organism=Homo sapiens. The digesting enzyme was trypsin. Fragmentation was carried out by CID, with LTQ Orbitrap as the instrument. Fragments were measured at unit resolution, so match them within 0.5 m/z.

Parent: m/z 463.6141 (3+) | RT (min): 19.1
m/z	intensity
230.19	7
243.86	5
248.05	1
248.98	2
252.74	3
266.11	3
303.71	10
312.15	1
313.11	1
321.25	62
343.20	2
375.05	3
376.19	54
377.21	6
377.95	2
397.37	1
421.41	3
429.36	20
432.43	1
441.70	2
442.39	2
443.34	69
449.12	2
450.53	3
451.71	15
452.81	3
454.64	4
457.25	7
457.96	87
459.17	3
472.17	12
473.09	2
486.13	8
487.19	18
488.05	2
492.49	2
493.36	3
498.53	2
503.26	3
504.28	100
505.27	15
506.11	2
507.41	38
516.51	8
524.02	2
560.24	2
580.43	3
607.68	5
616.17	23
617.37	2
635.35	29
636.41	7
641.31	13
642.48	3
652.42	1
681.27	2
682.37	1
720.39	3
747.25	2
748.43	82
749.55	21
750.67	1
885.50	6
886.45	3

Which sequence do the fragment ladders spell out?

The precursor appears at m/z 463.6141 with charge 3+; its neutral mass is 1387.820 Da.

y ladder (C-terminus first), start = water + proton (19.018):
y1 376.19: +357.17 = K(+229.16)
y2 504.28: +128.09 = Q
y3 641.31: +137.03 = H
Whole peptide (MH+) minus the last y ion: 747.52 = a gap of unknown composition

From the N-terminus, the b series, with one proton (1.007) as its origin:
b2 472.17: +471.16 = tentatively E + L/I, or N + Q, after taking off the terminal +229.16, order unknown
b3 635.35: +163.18 = Y
b4 748.43: +113.08 = L/I
b5 885.50: +137.07 = H
MH+ less water exceeds the last b ion by 485.32, corresponding to tentatively K(+229.16) + Q, order unknown

That gives {471.16}YLHQK[TMT6plex]; these steps do not settle the rest. Leu and Ile weigh the same, so both are written L.

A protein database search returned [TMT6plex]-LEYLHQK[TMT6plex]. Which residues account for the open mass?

- [TMT6plex]-LE: calculated 471.290, observed 471.16
The whole peptide comes to 1387.823 Da, against 1387.820 measured.

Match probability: 0.99
What each peak is:
m/z 321.25: y_3++
m/z 376.19: y_1
m/z 377.21: y_1 iso1
m/z 443.34: b_5++
m/z 457.96: prec-H2O+++
m/z 472.17: b_2
m/z 473.09: b_2 iso1
m/z 487.19: y_2-NH3
m/z 488.05: y_2-NH3 iso1
m/z 504.28: y_2
m/z 505.27: y_2 iso1
m/z 507.41: b_6++
m/z 635.35: b_3
m/z 636.41: b_3 iso1
m/z 641.31: y_3
m/z 642.48: y_3 iso1
m/z 748.43: b_4
m/z 749.55: b_4 iso1
m/z 885.50: b_5
m/z 886.45: b_5 iso1